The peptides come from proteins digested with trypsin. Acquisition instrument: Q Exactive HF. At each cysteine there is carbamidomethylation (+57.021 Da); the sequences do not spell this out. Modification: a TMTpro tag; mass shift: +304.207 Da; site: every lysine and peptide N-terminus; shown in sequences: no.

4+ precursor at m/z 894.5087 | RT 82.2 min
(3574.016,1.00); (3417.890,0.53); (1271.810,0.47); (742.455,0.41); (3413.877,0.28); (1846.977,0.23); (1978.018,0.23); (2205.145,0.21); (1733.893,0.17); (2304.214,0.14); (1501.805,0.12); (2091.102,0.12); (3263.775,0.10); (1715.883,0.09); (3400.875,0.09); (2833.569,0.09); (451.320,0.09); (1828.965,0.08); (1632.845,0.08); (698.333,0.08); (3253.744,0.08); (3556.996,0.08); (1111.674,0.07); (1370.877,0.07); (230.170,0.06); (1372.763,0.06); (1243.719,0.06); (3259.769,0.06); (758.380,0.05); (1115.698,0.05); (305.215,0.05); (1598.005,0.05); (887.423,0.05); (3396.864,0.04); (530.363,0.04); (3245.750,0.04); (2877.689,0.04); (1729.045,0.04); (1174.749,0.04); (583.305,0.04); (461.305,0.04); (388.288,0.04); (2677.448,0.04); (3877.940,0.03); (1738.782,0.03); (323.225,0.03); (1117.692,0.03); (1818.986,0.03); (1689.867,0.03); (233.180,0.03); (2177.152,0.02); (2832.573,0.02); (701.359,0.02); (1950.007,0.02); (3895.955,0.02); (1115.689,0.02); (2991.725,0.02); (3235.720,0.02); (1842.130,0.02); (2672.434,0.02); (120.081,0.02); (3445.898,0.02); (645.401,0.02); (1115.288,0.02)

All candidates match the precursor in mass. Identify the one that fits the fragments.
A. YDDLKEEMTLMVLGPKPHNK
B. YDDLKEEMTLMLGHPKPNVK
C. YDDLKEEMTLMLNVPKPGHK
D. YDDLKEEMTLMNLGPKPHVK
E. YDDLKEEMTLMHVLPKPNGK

Choice C, YDDLKEEMTLMLNVPKPGHK. Counting the matched b and y ions gives 14 for A, 15 for B, 23 for C, 16 for D and 14 for E.

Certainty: very strong, 99%
Labelled peaks: 305.215 = whole tag | 451.320 = y1 | 530.363 = int PK | 583.305 = b2 | 645.401 = y3 | 698.333 = b3 | 742.455 = y4 | 1174.749 = y5 | 1243.719 = b5 | 1271.810 = y6 | 1370.877 = y7 | 1372.763 = b6 | 1501.805 = b7 | 1598.005 = y9 | 1632.845 = b8 | 1715.883 = b9-H2O | 1729.045 = y10 | 1733.893 = b9 | 1818.986 = a10 | 1828.965 = b10-H2O | 1842.130 = y11 | 1846.977 = b10 | 1978.018 = b11 | 2091.102 = b12 | 2177.152 = a13 | 2205.145 = b13 | 2304.214 = b14 | 2833.569 = b16 | 2877.689 = y17